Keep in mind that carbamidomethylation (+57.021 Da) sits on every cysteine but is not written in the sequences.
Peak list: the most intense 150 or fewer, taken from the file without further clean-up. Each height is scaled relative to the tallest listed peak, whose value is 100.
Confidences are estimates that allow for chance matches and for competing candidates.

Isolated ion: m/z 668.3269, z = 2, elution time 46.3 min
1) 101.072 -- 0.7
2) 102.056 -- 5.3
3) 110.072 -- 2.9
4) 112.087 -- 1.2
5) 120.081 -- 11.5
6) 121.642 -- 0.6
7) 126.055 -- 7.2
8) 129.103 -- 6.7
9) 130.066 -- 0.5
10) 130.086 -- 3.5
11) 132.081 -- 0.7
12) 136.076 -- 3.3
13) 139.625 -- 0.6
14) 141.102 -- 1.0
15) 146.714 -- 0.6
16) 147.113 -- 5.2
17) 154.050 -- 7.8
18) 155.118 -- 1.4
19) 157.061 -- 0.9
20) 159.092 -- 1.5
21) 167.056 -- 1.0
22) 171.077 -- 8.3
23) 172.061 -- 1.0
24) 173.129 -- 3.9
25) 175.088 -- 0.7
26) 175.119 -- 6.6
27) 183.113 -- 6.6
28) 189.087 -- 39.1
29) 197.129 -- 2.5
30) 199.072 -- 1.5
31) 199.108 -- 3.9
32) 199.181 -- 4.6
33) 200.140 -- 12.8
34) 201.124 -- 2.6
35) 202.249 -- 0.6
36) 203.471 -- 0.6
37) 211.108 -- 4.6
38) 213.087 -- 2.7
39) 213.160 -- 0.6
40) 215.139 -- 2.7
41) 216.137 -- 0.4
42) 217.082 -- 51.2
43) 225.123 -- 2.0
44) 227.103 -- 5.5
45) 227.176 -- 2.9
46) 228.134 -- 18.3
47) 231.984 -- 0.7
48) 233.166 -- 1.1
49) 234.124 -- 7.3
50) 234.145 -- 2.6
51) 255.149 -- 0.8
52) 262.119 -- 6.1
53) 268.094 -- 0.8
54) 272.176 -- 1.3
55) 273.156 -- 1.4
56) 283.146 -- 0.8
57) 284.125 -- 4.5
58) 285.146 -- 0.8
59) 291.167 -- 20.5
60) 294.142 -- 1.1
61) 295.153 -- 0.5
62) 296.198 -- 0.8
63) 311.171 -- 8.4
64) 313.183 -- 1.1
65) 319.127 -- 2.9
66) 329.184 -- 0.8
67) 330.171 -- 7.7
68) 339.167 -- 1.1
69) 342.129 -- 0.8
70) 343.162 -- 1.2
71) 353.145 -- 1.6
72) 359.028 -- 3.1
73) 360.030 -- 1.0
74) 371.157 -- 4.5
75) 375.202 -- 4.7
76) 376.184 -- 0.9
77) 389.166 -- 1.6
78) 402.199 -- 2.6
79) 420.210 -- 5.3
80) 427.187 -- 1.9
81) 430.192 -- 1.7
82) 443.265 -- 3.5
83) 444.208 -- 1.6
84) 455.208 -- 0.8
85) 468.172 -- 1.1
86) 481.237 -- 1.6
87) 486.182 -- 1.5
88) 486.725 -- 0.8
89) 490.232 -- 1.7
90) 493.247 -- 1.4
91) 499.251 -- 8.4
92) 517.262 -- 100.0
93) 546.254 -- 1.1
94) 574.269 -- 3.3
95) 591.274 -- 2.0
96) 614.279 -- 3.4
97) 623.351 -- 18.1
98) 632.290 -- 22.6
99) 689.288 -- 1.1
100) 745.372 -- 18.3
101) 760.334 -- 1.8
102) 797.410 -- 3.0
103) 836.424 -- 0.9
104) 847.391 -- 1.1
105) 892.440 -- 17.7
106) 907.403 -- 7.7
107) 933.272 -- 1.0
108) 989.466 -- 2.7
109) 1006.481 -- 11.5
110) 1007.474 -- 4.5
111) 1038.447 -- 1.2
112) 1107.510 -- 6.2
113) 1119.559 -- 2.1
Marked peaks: imm E at 102.056, imm F at 120.081, y1-H2O+ at 129.103, y1-NH3+ at 130.086, y1+ at 147.113, a2+ at 189.087, b2-H2O+ at 199.072, internal-PE-CO at 199.108, internal-LN-CO at 200.140, internal-DP at 213.087, y2-H2O+ at 216.137, b2+ at 217.082, internal-PE at 227.103, internal-LN at 228.134, internal-NF-CO at 234.124, y2+ at 234.145, internal-NF at 262.119, y3-H2O+ at 273.156, internal-PEG at 284.125, y3+ at 291.167, internal-DPE at 342.129, internal-PEGS at 371.157, internal-LNF at 375.202, internal-FID at 376.184, y4-H2O+ at 402.199, y4+ at 420.210, b4-NH3+ at 427.187, b4+ at 444.208, internal-NFID at 490.232, y5-H2O+ at 499.251, y5+ at 517.262, b5+ at 591.274, y6-H2O+ at 614.279, y6+ at 632.290, y7+ at 745.372, y8+ at 892.440, y9-NH3+ at 989.466, y9+ at 1006.481, y10+ at 1119.559
Sequence: SELNFIDPEGSK (99%)
Modifications: none | Monoisotopic mass: 1334.6354 Da | Share of listed intensity explained: 69% | Bonds covered: 10 of 11 | Protein match: Uncharacterized protein (TPE_0668, S6A840) | Observed mass: 1334.639 Da | Residues whose order the peaks leave open: S1-E2

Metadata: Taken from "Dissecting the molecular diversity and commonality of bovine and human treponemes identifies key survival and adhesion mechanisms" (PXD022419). The peptides result from digestion with trypsin. Acquired on Q Exactive.